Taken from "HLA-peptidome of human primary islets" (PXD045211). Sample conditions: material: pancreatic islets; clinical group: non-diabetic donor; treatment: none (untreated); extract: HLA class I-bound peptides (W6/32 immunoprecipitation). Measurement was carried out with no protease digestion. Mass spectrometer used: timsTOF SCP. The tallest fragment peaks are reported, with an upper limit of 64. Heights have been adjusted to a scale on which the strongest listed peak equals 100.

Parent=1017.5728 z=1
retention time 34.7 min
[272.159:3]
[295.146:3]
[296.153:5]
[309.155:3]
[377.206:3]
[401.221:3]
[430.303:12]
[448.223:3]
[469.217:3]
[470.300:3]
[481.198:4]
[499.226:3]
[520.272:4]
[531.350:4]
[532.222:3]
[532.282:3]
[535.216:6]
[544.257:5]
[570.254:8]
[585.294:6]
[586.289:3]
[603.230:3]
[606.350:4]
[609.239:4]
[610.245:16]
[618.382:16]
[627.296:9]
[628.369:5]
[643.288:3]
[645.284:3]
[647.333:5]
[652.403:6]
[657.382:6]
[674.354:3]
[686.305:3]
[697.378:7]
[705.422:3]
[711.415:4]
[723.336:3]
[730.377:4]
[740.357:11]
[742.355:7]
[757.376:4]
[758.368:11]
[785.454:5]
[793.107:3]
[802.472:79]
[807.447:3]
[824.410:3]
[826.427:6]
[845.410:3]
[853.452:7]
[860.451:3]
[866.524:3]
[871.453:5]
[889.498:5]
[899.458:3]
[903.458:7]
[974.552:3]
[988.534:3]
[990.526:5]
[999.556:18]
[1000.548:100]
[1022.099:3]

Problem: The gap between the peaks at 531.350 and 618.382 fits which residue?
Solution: With a residue mass of 87.032, serine (S) matches the gap of 87.032.

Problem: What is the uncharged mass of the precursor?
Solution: That works out to 1016.566 Da: (m/z − 1.00728) × 1.

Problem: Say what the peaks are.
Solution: y4 at 430.303, y5 at 531.350, y6 at 618.382, y8 at 802.472, y9 at 889.498, b7 at 645.284, b8 at 758.368, b9 at 871.453, b6-H2O at 570.254, b8-H2O at 740.357, a8 at 730.377, precursor-H2O at 999.556, internal-TGL at 272.159

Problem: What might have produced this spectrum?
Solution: QSPSSTGLLK (very strong)

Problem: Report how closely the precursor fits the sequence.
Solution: The calculated m/z is 1017.5575, so the error is +15.0 ppm.

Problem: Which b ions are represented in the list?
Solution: b7, b8 and b9.

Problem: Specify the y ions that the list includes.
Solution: y4, y5, y6, y8 and y9.